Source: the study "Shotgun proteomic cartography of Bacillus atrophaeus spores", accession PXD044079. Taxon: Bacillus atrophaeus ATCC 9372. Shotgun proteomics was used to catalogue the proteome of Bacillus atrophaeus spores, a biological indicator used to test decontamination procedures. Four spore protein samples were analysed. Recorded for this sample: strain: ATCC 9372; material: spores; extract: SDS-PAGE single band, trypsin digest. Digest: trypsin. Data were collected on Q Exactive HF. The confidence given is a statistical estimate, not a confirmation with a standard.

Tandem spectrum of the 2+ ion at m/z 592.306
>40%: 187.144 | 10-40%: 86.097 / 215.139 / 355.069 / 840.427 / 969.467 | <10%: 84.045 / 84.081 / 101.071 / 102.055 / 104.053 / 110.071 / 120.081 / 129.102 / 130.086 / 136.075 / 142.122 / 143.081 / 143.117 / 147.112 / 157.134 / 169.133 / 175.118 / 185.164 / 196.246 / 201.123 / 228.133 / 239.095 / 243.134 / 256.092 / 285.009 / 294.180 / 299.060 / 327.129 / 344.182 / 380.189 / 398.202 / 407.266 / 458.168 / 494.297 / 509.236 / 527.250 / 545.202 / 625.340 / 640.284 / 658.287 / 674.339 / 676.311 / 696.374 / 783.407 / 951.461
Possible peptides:
1. TLEGSAMSIFK, 0.99
Mods: none
Chemical formula: C52H86N12O17S
Intensity explained: 78%
Bond coverage: 9 of 10
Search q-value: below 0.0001
Species: Bacillus atrophaeus
Neutral mass: 1182.597 Da
Stretches of unproven order: T1-L2
Peak identities:
187.144 → a2
215.139 → b2
969.467 → y9
86.097 → immonium L/I
840.427 → y8
294.180 → y2
494.297 → y4
129.102 → y1-H2O
951.461 → y9-H2O
147.112 → y1
84.081 → immonium K-NH3
625.340 → y5
120.081 → immonium F
696.374 → y6
84.045 → immonium E-H2O
783.407 → y7
407.266 → y3
102.055 → immonium E
130.086 → y1-NH3
243.134 → int(LE)
344.182 → b3
201.123 → int(SI)
104.053 → immonium M